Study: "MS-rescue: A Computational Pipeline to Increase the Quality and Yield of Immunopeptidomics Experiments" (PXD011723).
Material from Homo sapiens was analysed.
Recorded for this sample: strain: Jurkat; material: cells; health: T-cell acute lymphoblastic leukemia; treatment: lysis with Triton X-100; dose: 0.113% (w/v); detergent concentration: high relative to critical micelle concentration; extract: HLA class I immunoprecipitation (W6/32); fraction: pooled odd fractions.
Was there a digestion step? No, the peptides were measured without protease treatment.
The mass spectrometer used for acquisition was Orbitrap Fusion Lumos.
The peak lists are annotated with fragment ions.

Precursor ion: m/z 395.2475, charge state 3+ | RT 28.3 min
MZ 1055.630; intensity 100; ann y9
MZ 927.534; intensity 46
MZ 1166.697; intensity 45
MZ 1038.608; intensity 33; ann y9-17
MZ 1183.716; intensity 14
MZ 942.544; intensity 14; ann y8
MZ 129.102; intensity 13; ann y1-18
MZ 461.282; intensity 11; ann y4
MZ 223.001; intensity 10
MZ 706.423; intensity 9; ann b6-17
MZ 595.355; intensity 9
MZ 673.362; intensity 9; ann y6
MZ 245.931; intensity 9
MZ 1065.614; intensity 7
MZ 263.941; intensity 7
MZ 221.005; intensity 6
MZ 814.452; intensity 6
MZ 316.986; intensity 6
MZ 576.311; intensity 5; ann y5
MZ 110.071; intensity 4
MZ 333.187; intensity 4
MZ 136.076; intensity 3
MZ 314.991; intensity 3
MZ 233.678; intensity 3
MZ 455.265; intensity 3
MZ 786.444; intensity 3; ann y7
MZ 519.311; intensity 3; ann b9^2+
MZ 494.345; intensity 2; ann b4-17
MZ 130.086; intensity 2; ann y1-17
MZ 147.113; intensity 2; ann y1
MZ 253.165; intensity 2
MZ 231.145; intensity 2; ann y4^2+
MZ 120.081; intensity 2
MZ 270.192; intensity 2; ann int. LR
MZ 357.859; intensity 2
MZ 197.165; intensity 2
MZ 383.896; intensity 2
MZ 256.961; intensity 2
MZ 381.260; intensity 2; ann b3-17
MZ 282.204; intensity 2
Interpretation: KLRLPDASRK (confidence 0.99)
Modifications: none
Chemical formula: C51H94N18O14
Calculated monoisotopic mass: 1182.7197 Da
Bond coverage: 7 of 9
Protein's organism: Homo sapiens
Order not fixed by the main ion series: A7-R9